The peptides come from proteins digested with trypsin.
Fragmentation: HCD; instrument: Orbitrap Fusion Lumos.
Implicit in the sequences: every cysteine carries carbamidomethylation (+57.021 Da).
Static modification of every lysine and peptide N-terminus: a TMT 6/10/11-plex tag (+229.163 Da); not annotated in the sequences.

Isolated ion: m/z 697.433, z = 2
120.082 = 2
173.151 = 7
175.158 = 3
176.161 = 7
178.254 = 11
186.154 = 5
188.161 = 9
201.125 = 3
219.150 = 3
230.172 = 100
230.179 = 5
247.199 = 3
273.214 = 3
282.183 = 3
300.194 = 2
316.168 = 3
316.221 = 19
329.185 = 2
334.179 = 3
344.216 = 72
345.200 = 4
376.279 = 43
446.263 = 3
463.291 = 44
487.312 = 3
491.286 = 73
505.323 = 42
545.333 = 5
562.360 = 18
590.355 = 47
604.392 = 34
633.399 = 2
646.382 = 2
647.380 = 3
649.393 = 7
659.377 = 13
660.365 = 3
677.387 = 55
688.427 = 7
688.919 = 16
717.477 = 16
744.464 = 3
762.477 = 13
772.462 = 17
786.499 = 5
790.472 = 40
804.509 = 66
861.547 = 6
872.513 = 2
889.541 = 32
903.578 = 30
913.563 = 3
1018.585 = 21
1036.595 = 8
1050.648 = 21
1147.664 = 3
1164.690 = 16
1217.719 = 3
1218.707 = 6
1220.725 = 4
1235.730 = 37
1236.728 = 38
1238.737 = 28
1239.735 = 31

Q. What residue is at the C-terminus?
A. Lysine, written K.

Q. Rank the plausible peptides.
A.
#1 NFVSLVEK | 0.99

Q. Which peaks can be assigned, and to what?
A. {"120.082": "immonium F", "201.125": "int. SL", "230.172": "intact tag", "282.183": "int. VSL-H2O", "300.194": "int. VSL", "316.168": "int. FVS-H2O", "316.221": "a1", "334.179": "int. FVS", "344.216": "b1", "376.279": "y1", "463.291": "a2", "487.312": "y2-H2O", "491.286": "b2", "505.323": "y2", "562.360": "a3", "590.355": "b3", "604.392": "y3", "649.393": "a4", "659.377": "b4-H2O", "660.365": "b4-NH3", "677.387": "b4", "688.427": "parent-H2O^2+", "688.919": "parent-NH3^2+", "717.477": "y4", "762.477": "a5", "772.462": "b5-H2O", "786.499": "y5-H2O", "790.472": "b5", "804.509": "y5", "861.547": "a6", "872.513": "b6-NH3", "889.541": "b6", "903.578": "y6", "1018.585": "b7", "1050.648": "y7"}

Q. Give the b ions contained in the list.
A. b1, b2, b3, b4, b5, b6 and b7.

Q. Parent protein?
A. Peptidyl-prolyl cis-trans isomerase (Dhaf_2997, B8FYU7), residues 38 to 45.